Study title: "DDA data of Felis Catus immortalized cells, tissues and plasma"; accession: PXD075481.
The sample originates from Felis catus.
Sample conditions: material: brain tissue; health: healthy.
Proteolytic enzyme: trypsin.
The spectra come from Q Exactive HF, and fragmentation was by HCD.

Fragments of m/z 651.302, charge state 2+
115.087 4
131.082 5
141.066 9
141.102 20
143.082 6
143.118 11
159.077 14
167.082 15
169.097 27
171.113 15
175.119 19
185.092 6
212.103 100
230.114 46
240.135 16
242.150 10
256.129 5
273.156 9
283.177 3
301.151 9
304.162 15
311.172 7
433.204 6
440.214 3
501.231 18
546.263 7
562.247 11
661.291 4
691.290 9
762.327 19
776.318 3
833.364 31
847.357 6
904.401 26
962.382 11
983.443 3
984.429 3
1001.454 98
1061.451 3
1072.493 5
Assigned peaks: 175.12 is y1 +R | 304.16 is y2 +E | 433.20 is y3 +E | 562.25 is y4 +E | 691.29 is y5 +E | 762.33 is y6 +A | 833.36 is y7 +A | 904.40 is y8 +A | 1001.45 is y9 +P | 501.23 is y9^2+ | 1072.49 is y10 +A | 159.08 is b2 +AS | 230.11 is b3 +A | 301.15 is b4 +A | 983.44 is y9-H2O | 984.43 is y9-NH3 | 141.07 is b2-H2O | 212.10 is b3-H2O | 131.08 is a2 | 273.16 is a4 | 115.09 is internal AA-CO | 141.10 is internal AP-CO | 143.08 is internal AA | 169.10 is internal AP | 240.14 is internal AAP | 311.17 is internal AAPA | 440.21 is internal PAAAE
Suggested sequence: ASAAPAAAEEEER
Match confidence: 99%
Other contenders: n/a
Mods: none
Chemical formula: C52H84N16O23
Theoretical neutral mass: 1300.5895 Da
Bonds covered: 11 of 12
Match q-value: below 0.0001
Taxon: Felis catus
Order not shown by the fragments: A1-S2
Probable co-eluting peptide: VAAVDADDGENAR, 2+, precursor 651.80. Ions: 171.11 is b2 | 242.15 is b3 | 546.26 is y5 | 661.29 is y6 | 776.32 is y7 | 847.36 is y8 | 962.38 is y9 | 1061.45 is y10